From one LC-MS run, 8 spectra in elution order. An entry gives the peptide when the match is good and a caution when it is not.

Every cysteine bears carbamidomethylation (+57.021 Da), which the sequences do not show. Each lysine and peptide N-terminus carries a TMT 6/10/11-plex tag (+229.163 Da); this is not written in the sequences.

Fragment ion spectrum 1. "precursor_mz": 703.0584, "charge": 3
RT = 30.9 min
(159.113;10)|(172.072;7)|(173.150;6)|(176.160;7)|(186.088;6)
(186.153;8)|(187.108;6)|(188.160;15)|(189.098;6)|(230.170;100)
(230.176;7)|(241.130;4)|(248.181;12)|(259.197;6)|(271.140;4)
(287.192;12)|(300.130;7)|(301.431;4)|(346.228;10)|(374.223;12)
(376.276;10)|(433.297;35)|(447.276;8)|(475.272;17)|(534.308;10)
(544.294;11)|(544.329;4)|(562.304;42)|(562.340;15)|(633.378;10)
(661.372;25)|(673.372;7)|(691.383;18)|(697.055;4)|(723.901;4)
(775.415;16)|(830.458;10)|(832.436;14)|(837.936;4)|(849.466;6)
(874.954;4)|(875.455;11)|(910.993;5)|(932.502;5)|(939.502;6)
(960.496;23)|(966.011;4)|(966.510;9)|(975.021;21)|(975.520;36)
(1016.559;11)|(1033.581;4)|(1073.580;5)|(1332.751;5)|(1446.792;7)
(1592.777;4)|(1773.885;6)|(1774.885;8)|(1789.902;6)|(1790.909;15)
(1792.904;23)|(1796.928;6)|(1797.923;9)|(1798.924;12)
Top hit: GSTSVNGQISVREEGK isolated at M+1
Estimated probability: 0.99
Not ruled out: none
Modifications: only the fixed ones | Bonds covered: 13 of 15 | Stretches of unproven order: S10-R12
Ions assigned: int SV-CO (159.113) | int NG (172.072) | int GQ (186.088) | int SV (187.108) | whole tag (230.170) | a1 (259.197) | int VNG (271.140) | b1 (287.192) | int NGQ (300.130) | a2 (346.228) | b2 (374.223) | y1 (376.276) | y2 (433.297) | a3 (447.276) | b3 (475.272) | a4 (534.308) | b4-H2O (544.294) | y3-H2O (544.329) | b4 (562.304) | y3 (562.340) | a5 (633.378) | b5 (661.372) | y4-H2O (673.372) | y4 (691.383) | p-NH3+++ (697.055) | b6 (775.415) | y5-NH3 (830.458) | b7 (832.436) | a8 (932.502) | b8 (960.496) | y7-NH3 (1016.559) | y7 (1033.581) | b9 (1073.580)

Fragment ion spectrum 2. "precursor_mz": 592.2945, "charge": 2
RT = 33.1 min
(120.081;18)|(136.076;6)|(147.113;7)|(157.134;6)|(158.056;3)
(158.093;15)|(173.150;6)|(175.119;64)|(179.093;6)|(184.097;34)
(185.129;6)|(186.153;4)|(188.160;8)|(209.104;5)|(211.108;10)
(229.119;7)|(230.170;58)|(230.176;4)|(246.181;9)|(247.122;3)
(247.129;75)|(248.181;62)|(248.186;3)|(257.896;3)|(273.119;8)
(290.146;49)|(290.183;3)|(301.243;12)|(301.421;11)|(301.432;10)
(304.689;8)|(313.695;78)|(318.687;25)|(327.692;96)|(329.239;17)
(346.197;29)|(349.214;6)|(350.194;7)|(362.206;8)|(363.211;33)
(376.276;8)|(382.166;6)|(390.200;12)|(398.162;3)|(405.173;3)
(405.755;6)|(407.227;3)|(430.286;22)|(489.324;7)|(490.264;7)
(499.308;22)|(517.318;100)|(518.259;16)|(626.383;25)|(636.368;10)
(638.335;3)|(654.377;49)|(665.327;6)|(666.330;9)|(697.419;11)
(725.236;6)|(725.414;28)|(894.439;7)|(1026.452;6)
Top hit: CQFLDDR isolated at M+1
Estimated probability: 0.98
Not ruled out: none
Modifications: only the fixed ones | Bonds covered: 6 of 6 | Stretches of unproven order: none
Ions assigned: imm. F (120.081) | y1-NH3 (158.093) | y1 (175.119) | whole tag (230.170) | y2-NH3 (273.119) | y2 (290.146) | a1 (362.206) | b1 (390.200) | y3 (405.173) | a2 (490.264) | b2 (518.259) | b3 (665.327) | b3 M+1 (666.330)

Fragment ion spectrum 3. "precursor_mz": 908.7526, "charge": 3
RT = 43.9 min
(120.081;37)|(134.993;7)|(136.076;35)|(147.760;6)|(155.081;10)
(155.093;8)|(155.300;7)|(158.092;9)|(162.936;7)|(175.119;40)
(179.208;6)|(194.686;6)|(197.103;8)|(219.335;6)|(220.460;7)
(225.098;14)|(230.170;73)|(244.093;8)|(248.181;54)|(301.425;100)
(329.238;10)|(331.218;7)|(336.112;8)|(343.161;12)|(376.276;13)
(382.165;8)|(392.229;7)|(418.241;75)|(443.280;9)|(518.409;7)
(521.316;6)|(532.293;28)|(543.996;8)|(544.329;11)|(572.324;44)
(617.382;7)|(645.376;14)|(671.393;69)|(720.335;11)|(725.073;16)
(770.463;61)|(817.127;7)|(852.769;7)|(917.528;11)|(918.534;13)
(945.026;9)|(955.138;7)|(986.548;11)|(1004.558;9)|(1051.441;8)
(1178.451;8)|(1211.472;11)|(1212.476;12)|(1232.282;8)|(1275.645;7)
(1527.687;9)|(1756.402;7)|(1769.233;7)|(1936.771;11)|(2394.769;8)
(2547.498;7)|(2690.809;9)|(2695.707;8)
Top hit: VNEVVFSPGESHCATCGEDGSVR isolated at M+2
Estimated probability: 0.99
Not ruled out: none
Modifications: only the fixed ones | Bonds covered: 11 of 22 | Stretches of unproven order: P8-H12, A14-D19, G20-V22
Ions assigned: imm. F (120.081) | y1-NH3 (158.092) | y1 (175.119) | whole tag (230.170) | b1 (329.238) | int NEV (343.161) | y4 (418.241) | b2 (443.280) | a3 (544.329) | b3 (572.324) | b4 (671.393) | b5 (770.463) | b6 (917.528) | b6 M+1 (918.534) | b7-H2O (986.548) | b7 (1004.558) | y10 (1051.441) | y11 (1211.472) | y11 M+1 (1212.476)

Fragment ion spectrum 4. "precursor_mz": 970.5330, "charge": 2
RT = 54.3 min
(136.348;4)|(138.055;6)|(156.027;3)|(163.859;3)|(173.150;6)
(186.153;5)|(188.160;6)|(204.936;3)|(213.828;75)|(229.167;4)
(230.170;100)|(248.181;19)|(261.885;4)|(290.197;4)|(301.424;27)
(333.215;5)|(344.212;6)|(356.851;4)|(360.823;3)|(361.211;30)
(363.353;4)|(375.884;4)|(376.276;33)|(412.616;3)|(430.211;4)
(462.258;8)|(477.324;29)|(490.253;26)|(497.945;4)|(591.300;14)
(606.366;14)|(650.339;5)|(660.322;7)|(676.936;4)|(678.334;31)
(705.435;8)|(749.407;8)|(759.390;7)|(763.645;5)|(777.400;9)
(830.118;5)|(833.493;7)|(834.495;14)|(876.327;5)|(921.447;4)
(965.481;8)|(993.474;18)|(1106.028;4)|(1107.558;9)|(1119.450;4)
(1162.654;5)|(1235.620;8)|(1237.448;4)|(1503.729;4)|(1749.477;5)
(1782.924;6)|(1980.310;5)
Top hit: METSVSEIQVETK isolated at M+1
Estimated probability: 0.99
Not ruled out: none
Modifications: only the fixed ones | Bonds covered: 11 of 12 | Stretches of unproven order: S6-E7
Ions assigned: whole tag (230.170) | a1 (333.215) | b1 (361.211) | y1 (376.276) | a2 (462.258) | y2 (477.324) | b2 (490.253) | b3 (591.300) | y3 (606.366) | a4 (650.339) | b4-H2O (660.322) | b4 (678.334) | y4 (705.435) | a5 (749.407) | b5-H2O (759.390) | b5 (777.400) | y5 (833.493) | y5 M+1 (834.495) | a7 (965.481) | b7 (993.474) | y8 (1162.654)

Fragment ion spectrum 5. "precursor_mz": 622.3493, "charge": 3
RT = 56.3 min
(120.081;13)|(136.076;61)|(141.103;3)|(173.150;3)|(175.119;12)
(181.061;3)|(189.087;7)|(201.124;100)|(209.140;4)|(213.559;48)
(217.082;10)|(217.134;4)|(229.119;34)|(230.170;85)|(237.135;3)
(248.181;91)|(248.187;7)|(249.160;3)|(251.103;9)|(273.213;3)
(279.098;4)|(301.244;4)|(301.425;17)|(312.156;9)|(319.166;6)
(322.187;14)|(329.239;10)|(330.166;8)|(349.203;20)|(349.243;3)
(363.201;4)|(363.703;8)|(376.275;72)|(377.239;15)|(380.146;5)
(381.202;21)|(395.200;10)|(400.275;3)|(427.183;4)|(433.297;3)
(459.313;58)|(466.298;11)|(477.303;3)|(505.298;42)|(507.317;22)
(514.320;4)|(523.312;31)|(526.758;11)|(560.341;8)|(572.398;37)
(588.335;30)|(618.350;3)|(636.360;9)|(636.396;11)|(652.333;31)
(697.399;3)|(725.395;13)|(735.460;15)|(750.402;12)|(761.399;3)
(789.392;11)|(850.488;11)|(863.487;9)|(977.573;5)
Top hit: FQM(ox)HVLLNEMK isolated at M+1
Estimated probability: 0.99
Not ruled out: none
Modifications: oxidation on M3 | Bonds covered: 9 of 10 | Stretches of unproven order: V5-L6
Ions assigned: imm. F (120.081) | whole tag (230.170) | a1 (349.243) | y1 (376.275) | b1 (377.239) | b4++ (395.200) | a2 (477.303) | b2 (505.298) | y2 (507.317) | b3-CH4SO (588.335) | y3-H2O (618.350) | y3 (636.360) | b3 (652.333) | b4-CH4SO (725.395) | y4 (750.402) | a4 (761.399) | b4 (789.392) | y5 (863.487)

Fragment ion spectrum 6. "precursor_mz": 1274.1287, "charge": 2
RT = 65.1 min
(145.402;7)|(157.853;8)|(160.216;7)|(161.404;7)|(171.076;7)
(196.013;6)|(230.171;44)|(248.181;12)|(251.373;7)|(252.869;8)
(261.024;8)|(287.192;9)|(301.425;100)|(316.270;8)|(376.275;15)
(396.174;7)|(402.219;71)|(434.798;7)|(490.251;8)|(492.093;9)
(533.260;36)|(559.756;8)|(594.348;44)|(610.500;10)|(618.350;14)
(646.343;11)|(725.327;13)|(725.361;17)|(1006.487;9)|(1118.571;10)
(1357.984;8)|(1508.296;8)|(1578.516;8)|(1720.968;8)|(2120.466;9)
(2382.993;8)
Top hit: GDMISQSGLSN(deam)STESLDSMK isolated at M+1
Estimated probability: 0.45
Not ruled out: GDMISQSGLSNSTESLDSMK isolated at M+2 [0.40]; other [0.15]
The 1 Da shift has two readings: isotope or deamidation.
Ions assigned (top candidate): whole tag (230.171) | b1 (287.192) | y1 (376.275) | b2 (402.219) | b3 (533.260) | y3 (594.348) | a4 (618.350) | b4 (646.343) | b9 (1118.571)

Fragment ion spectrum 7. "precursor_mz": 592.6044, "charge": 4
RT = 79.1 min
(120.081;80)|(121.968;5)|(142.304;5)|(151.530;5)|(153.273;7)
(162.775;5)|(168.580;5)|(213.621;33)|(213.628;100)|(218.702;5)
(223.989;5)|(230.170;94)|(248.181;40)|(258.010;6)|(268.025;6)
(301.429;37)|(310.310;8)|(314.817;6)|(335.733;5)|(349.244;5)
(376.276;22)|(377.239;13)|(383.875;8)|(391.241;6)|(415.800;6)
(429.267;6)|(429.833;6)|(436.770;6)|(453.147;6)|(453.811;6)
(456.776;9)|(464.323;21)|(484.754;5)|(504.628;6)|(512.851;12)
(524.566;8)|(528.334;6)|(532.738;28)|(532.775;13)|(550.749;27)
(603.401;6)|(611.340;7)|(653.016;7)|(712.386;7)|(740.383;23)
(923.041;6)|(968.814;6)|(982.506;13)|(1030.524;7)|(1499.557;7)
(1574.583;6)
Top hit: FFSELEFGRPPPKK isolated at M+1
Estimated probability: 0.99
Not ruled out: none
Modifications: only the fixed ones | Bonds covered: 8 of 13 | Stretches of unproven order: F2-S3, L5-E6, F7-R9, P12-K13
Ions assigned: imm. F (120.081) | whole tag (230.170) | a1 (349.244) | y1 (376.276) | b1 (377.239) | y3++ (415.800) | y4++ (464.323) | y5++ (512.851) | b3 (611.340) | a4 (712.386) | b4 (740.383) | b6 (982.506)

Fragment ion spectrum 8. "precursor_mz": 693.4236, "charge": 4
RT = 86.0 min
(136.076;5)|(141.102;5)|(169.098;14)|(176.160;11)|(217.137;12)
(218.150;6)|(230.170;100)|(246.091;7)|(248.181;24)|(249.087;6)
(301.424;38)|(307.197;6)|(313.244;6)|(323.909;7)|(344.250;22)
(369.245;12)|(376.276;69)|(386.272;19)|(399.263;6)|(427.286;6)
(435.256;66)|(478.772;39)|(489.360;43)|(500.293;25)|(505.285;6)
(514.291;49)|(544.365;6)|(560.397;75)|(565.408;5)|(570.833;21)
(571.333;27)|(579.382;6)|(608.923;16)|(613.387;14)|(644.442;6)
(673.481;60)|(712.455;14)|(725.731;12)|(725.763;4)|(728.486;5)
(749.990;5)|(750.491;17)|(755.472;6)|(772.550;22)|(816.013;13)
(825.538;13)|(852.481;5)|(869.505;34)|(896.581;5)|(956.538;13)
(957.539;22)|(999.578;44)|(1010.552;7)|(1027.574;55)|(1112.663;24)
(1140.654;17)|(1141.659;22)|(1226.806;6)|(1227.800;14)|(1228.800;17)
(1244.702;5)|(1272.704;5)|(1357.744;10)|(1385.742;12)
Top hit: RPISADSAIMNPASKVIALK isolated at M+1
Estimated probability: 0.99
Not ruled out: none
Modifications: only the fixed ones | Bonds covered: 15 of 19 | Stretches of unproven order: P2-D6
Ions assigned: int PA-CO (141.102) | int PA (169.098) | whole tag (230.170) | int MN (246.091) | y1 (376.276) | b1 (386.272) | b6++ (435.256) | b7++ (478.772) | y2 (489.360) | b8-H2O++ (505.285) | b8++ (514.291) | int SKV (544.365) | y3 (560.397) | y6++ (565.408) | b9++ (570.833) | b9++ M+1 (571.333) | b3-NH3 (579.382) | y7++ (608.923) | int PASK (613.387) | y8++ (644.442) | y4 (673.481) | int PASKV (712.455) | y10++ (749.990) | y10++ M+1 (750.491) | y5 (772.550) | int PASKVI (825.538) | b6-NH3 (852.481) | b6 (869.505) | b7 (956.538) | b7 M+1 (957.539) | a8 (999.578) | b8-NH3 (1010.552) | b8 (1027.574) | a9 (1112.663) | b9 (1140.654) | b9 M+1 (1141.659) | a11 (1357.744) | b11 (1385.742)

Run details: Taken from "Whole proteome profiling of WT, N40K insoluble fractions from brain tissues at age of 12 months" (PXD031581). The sample material stems from Mus musculus. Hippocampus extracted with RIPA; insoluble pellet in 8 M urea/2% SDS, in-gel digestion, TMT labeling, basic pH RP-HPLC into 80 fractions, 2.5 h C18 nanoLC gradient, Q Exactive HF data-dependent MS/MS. The sample: run type: fraction series; material: hippocampus; time: 12 months of age; extract: RIPA-insoluble fraction (8 M urea, 2% SDS); tmt mix: wild type and N40K transgenic; fraction: 34. Proteolysis was carried out with trypsin. Spectra were recorded on Q Exactive HF using HCD fragmentation.